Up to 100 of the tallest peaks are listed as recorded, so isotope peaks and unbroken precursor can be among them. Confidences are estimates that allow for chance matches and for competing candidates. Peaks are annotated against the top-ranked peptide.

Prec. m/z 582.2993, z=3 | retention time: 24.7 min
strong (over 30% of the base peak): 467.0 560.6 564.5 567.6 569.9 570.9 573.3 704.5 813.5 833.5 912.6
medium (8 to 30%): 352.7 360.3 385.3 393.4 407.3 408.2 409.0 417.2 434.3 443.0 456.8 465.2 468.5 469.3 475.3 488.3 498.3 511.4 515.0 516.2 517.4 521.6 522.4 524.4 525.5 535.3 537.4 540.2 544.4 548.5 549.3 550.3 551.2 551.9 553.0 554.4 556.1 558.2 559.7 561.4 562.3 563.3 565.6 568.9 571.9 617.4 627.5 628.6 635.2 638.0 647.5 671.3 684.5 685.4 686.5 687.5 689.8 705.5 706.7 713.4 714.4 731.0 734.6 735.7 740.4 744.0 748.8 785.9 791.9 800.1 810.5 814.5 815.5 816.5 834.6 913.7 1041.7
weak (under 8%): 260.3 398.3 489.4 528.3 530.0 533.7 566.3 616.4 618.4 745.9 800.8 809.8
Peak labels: 360.3: y(2), 488.3: y(3), 617.4: y(4), 704.5: y(5), 833.5: y(6), 467.0: y(7) 2+, 745.9: y(12) 2+, 385.3: b(3), 627.5: b(5), 684.5: b(6), 813.5: b(7), 407.3: b(7) 2+, 912.6: b(8), 1041.7: b(9), 521.6: b(9) 2+, 785.9: b(13) 2+, 398.3: b(7)-H2O 2+, 489.4: y(3) 13C, 618.4: y(4) 13C, 628.6: b(5) 13C, 685.4: b(6) 13C, 705.5: y(5) 13C, 814.5: b(7) 13C, 834.6: y(6) 13C, 913.7: b(8) 13C
First choice: VRELEGEVESEQK[+57.0215]R, 0.85 / something else, 0.15
Calculated monoisotopic mass: 1743.8751 Da
Intensity explained: 30%
Bonds covered: 11 of 13
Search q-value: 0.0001
Taxon: Mus musculus
Observed mass: 1743.876 Da

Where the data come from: Sample source (organism): Mus musculus. Sample conditions: strain: C57BL/6J; material: soleus muscle; treatment: hindlimb unloading. Enzyme: trypsin. The instrument was LTQ Orbitrap Elite. Fragment tolerance: 0.5 m/z.